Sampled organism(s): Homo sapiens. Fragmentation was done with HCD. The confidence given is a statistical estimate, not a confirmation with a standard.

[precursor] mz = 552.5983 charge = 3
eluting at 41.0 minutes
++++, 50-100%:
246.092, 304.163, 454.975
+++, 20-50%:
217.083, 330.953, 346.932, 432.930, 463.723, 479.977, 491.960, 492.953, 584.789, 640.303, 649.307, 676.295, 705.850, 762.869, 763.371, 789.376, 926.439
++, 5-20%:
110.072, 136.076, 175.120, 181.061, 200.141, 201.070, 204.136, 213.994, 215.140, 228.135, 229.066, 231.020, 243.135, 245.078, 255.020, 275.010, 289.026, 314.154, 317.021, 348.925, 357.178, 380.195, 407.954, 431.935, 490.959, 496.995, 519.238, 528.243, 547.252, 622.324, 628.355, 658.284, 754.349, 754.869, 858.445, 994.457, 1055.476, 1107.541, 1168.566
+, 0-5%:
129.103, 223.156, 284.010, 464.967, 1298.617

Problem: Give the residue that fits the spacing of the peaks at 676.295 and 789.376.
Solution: The difference is 113.081, which corresponds to leucine or isoleucine (L/I), residue mass 113.084.

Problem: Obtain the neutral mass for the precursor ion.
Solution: Take the m/z, subtract 1.00728, multiply what remains by 3, and you get 1654.773 Da.

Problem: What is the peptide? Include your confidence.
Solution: MNIELEHIEQDER
Confidence in the match: secure

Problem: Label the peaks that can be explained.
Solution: 175.120 (y1); 304.163 (y2); 547.252 (y4); 676.295 (y5); 789.376 (y6); 926.439 (y7); 463.723 (y7++); 1055.476 (y8); 528.243 (y8++); 1168.566 (y9); 584.789 (y9++); 649.307 (y10++); 705.850 (y11++); 762.869 (y12++); 246.092 (b2); 658.284 (y5-H2O); 519.238 (y8-H2O++); 640.303 (y10-H2O++); 229.066 (b2-NH3); 200.141 (internal-NI-CO); 215.140 (internal-IE-CO); 217.083 (internal-DE-CO); 228.135 (internal-NI); 243.135 (internal-IE); 245.078 (internal-DE); 357.178 (internal-NIE); 380.195 (internal-LEH); 110.072 (imm. H); 763.371 (y12++ isotope)

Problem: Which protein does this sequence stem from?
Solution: Neural cell adhesion molecule L1-like protein (CHL1, O00533), residues 167 to 179.

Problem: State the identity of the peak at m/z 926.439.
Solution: The identity of the m/z 926.439 peak is y7: the last 7 residues (HIEQDER), charge 1+.

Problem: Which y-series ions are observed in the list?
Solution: y1, y2, y4, y5, y6, y7, y8, y9, y10, y11 and y12.